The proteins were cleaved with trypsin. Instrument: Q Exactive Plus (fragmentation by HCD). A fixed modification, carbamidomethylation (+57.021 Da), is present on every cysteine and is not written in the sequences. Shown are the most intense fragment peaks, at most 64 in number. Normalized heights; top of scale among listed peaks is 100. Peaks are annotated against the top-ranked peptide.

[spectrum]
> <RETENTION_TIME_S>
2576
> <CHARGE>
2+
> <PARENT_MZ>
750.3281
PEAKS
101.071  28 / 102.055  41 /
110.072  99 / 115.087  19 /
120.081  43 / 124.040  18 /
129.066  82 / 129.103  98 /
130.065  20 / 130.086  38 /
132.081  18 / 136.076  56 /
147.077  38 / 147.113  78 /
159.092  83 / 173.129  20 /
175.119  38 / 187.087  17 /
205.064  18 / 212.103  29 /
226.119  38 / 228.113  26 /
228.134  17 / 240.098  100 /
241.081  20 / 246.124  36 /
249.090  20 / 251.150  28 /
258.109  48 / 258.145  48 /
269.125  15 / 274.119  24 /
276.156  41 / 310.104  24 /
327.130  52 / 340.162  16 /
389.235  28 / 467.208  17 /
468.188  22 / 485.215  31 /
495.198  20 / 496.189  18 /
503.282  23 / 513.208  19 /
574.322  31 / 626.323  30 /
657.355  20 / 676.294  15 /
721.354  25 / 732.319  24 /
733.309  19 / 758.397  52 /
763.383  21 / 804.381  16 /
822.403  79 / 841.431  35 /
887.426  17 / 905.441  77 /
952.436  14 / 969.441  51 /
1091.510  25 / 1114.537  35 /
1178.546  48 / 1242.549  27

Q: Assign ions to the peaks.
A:
Q immonium: 101.071
a1+: 102.055
y1-H2O+: 129.103
y1-NH3+: 130.086
y1+: 147.113
W immonium: 159.092
b2-H2O+: 240.098
b2-NH3+: 241.081
b2+: 258.109
y2-H2O+: 258.145
y2+: 276.156
b3-H2O+: 327.130
y4+: 503.282
b4-H2O+: 513.208
y5+: 574.322
y6-CH4SO+: 657.355
y6+: 721.354
y7+: 822.403
y8-CH4SO+: 905.441
y8+: 969.441
y10-CH4SO+: 1178.546
y10+: 1242.549

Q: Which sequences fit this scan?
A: EQSWM[+15.9949]TM[+15.9949]ANLEK (prob. 0.99)

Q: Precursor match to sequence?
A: Using the theoretical m/z of 750.3289, one obtains an error of -1.0 ppm.

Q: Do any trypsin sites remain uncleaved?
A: Missed sites: 0.

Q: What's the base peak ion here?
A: The annotation at m/z 240.098 is b2-H2O+, which stands for the first 2 residues (EQ), charge 1+ after loss of water.